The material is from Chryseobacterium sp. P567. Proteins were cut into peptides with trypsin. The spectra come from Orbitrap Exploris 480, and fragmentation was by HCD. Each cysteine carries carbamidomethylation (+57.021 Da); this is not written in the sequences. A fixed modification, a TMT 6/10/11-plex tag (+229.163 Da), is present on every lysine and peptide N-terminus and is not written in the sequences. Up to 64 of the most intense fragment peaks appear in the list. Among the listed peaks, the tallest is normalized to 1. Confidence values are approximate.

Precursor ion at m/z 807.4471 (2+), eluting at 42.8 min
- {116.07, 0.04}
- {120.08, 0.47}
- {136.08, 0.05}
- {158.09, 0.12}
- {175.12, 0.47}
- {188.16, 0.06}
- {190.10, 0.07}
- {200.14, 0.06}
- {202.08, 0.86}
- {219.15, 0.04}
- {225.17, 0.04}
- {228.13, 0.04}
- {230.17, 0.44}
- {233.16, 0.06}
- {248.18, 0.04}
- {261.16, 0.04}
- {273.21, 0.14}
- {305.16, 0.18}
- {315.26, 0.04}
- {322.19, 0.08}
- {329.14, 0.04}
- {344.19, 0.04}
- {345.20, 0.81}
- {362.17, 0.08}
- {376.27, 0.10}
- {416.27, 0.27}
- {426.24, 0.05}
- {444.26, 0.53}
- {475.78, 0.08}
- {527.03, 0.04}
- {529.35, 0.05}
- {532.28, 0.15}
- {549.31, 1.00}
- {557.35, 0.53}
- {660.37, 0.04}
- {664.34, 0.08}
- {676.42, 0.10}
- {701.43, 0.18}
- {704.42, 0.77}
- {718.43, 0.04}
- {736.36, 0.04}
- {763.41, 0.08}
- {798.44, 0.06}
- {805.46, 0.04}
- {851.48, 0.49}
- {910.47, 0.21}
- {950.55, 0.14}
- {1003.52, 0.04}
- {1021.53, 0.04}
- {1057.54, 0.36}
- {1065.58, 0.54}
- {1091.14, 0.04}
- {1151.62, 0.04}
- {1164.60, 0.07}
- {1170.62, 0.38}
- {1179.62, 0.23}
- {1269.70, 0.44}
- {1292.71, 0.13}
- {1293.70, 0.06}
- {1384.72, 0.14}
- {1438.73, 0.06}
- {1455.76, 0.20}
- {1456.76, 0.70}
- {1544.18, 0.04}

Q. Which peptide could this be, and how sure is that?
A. DVLFFVDNIFR
Match probability: 99%

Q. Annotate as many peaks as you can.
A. 120.08 -> imm(F) | 158.09 -> y1-NH3 | 175.12 -> y1 | 200.14 -> int. NI-CO | 228.13 -> int. NI | 230.17 -> tag ion | 233.16 -> int. LF-CO | 261.16 -> int. LF | 305.16 -> y2-NH3 | 322.19 -> y2 | 329.14 -> int. VDN | 345.20 -> b1 | 362.17 -> int. FVD | 416.27 -> a2 | 444.26 -> b2 | 529.35 -> a3 | 532.28 -> y4-NH3 | 549.31 -> y4 | 557.35 -> b3 | 664.34 -> y5 | 676.42 -> a4 | 704.42 -> b4 | 763.41 -> y6 | 798.44 -> prec-H2O++ | 851.48 -> b5 | 910.47 -> y7 | 950.55 -> b6 | 1057.54 -> y8 | 1065.58 -> b7 | 1151.62 -> a8 | 1170.62 -> y9 | 1179.62 -> b8 | 1269.70 -> y10 | 1292.71 -> b9

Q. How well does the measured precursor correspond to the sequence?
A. m/z (calc) = 807.4481; error = -1.2 ppm.

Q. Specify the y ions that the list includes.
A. y1, y2, y4, y5, y6, y7, y8, y9 and y10.

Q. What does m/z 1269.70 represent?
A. The annotation at m/z 1269.70 is y10, which stands for the last 10 residues (VLFFVDNIFR), charge 1+.